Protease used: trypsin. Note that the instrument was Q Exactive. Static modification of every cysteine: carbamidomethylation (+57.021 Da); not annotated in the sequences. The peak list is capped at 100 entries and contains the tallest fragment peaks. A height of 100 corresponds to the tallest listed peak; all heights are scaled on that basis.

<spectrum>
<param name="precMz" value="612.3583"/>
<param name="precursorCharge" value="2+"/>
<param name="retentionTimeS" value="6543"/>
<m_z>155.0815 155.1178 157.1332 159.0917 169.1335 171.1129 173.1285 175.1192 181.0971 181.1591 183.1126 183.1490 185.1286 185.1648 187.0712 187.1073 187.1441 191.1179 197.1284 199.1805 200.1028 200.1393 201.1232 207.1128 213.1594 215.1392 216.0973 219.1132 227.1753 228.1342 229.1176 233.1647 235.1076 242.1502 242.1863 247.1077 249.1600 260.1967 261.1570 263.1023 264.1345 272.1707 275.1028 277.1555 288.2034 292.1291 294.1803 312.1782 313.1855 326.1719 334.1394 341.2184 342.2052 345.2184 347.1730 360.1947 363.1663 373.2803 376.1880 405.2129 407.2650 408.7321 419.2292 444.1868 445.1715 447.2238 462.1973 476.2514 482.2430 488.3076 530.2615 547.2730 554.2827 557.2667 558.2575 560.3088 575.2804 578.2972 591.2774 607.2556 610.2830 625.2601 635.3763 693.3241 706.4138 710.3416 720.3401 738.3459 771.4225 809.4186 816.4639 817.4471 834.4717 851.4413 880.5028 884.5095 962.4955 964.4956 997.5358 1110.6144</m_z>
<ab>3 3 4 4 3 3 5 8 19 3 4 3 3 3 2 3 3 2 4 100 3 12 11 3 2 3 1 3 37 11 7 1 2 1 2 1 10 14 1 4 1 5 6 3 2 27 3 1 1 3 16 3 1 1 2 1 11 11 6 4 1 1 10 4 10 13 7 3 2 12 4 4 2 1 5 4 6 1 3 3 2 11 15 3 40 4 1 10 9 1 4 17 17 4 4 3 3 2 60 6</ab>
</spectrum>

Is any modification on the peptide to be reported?
No, there is none to report.

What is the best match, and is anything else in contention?
- IIYQAFDIIK (0.99)

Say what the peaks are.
{"260.1967": "y2 +IK", "373.2803": "y3 +I", "488.3076": "y4 +D", "635.3763": "y5 +F", "706.4138": "y6 +A", "834.4717": "y7 +Q", "997.5358": "y8 +Y", "1110.6144": "y9 +I", "227.1753": "b2 +II", "242.1863": "y2-H2O", "816.4639": "y7-H2O", "817.4471": "y7-NH3", "408.7321": "y7-H2O 2+", "199.1805": "a2", "191.1179": "AF-CO internal", "200.1028": "QA internal", "201.1232": "DI-CO internal", "219.1132": "AF internal", "229.1176": "DI internal", "235.1076": "FD-CO internal", "249.1600": "IY-CO internal", "263.1023": "FD internal", "264.1345": "YQ-CO internal", "277.1555": "IY internal", "292.1291": "YQ internal", "334.1394": "AFD internal", "342.2052": "DII internal", "347.1730": "QAF internal", "363.1663": "YQA internal", "376.1880": "FDI internal", "405.2129": "IYQ internal", "447.2238": "AFDI internal", "462.1973": "QAFD internal", "476.2514": "IYQA internal"}

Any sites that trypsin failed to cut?
Zero missed sites.

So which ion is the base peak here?
m/z 199.1805 is a2: the first 2 residues (II), charge 1+, minus CO.